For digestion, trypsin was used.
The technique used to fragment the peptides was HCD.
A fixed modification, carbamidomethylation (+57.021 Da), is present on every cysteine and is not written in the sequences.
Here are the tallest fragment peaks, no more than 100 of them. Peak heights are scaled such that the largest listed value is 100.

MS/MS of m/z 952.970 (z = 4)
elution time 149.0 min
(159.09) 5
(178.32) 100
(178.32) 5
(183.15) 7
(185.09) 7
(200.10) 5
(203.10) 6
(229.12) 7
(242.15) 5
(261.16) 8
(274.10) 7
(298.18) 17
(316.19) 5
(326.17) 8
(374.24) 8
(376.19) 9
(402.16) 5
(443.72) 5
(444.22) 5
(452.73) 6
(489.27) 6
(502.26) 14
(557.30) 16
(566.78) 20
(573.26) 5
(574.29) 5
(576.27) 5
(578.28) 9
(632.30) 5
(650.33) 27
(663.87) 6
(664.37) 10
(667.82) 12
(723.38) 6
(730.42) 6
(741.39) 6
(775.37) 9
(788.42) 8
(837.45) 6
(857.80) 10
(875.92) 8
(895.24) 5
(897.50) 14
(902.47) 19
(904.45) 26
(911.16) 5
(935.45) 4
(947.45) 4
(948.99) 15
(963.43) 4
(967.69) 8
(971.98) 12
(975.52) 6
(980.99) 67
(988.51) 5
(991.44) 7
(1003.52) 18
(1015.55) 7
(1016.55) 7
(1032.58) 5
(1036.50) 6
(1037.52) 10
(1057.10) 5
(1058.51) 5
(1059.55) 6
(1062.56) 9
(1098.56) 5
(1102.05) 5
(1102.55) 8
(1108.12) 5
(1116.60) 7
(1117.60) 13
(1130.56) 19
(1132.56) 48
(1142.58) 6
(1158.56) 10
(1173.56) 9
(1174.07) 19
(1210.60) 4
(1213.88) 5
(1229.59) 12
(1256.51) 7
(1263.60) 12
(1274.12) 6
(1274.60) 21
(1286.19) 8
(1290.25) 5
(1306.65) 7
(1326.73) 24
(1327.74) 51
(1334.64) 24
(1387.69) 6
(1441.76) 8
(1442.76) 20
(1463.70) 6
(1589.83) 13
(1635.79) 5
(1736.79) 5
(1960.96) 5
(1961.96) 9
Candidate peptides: {"GRTELPSYVEMAQSGEIPLDTFITHTM[Oxidation]GLEDINK": "99%"}
Monoisotopic mass: 3807.8335 Da
Intensity explained: 53%
Bonds covered: 24 of 33
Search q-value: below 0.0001
Observed mass: 3807.851 Da
What each peak is: y2 +NK = 261.16, y3 +I = 374.24, y4 +D = 489.27, y7 +GLE = 788.42, y8 +M[Oxidation] = 935.45, y9 +T = 1036.50, y10 +H = 1173.56, y11 +T = 1274.60, y12 +I = 1387.69, y14 +TF = 1635.79, y15(2+) +D = 875.92, y17 +PL = 1960.96, y17(2+) = 980.99, y18(2+) +I = 1037.52, y19(2+) +E = 1102.05, y20(2+) +G = 1130.56, y21(2+) +S = 1174.07, b4 = 444.22, b5 +L = 557.30, b7 +PS = 741.39, b8 +Y = 904.45, b8(2+) = 452.73, b9 +V = 1003.52, b9(2+) = 502.26, b10 +E = 1132.56, b10(2+) = 566.78, b11 +M = 1263.60, b11(2+) = 632.30, b12 +A = 1334.64, b12(2+) = 667.82, b14(2+) +QS = 775.37, y10-H2O(2+) = 578.28, y11-CH4SO = 1210.60, y17-CH4SO(2+) = 948.99, y17-H2O(2+) = 971.98, y20-CH4SO(2+) = 1098.56, y22-NH3(2+) = 1229.59, b7-H2O = 723.38, b8-H2O(2+) = 443.72, a9 = 975.52, a12 = 1306.65, internal PS = 185.09, internal AQ = 200.10, internal VE = 229.12, internal SGE = 274.10, internal LPS = 298.18, internal PLD = 326.17, internal QSGE = 402.16, internal PLDTF = 574.29, internal PSYVE = 576.27, y19(2+) iso1 = 1102.55, y17 iso1 = 1961.96